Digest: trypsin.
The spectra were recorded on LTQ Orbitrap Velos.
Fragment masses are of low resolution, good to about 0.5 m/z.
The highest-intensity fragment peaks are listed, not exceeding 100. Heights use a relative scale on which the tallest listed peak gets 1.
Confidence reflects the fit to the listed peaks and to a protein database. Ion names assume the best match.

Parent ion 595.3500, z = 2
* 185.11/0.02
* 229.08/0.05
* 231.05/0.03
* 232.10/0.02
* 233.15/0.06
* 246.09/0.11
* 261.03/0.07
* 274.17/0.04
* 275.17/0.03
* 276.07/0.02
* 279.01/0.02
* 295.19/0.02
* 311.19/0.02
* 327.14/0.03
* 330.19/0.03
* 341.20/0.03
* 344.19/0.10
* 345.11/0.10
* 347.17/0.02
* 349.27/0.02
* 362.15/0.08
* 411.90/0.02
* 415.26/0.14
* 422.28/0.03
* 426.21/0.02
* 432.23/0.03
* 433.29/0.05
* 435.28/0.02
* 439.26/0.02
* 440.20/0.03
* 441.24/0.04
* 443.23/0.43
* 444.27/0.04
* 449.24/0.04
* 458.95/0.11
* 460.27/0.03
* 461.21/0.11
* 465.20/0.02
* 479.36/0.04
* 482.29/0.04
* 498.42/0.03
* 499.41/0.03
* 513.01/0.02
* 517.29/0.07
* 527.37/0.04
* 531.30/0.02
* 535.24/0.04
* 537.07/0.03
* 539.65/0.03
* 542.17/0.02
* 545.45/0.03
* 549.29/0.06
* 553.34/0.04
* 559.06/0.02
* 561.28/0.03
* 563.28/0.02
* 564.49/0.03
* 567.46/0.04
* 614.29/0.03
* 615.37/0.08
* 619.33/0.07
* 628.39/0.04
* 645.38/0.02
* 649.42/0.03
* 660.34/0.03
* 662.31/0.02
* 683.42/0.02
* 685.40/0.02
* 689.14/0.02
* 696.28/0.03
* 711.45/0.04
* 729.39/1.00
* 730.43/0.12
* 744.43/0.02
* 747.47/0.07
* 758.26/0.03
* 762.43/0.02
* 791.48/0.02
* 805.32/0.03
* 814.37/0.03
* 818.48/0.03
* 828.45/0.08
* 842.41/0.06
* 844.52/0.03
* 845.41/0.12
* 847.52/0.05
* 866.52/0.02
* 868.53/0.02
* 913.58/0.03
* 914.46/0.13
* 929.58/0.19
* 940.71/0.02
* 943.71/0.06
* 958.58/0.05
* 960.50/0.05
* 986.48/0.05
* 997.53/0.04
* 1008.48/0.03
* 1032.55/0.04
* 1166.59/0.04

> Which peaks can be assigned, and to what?
mz,ion
347.17,y3 +SLK
729.39,y7
828.45,y8 +V
929.58,y9 +T
261.03,b2 +LF
362.15,b3 +T
461.21,b4 +V
645.38,b6 +PS
330.19,y3-NH3
426.21,y4-H2O
527.37,y5-H2O
614.29,y6-H2O
711.45,y7-H2O
344.19,b3-H2O
443.23,b4-H2O
233.15,a2
433.29,a4
730.43,y7 isotope

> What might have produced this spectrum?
{"LFTVPSTPSLK": "99%"}

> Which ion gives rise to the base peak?
mz=729.39; ion=y7; description=the last 7 residues (PSTPSLK), charge 1+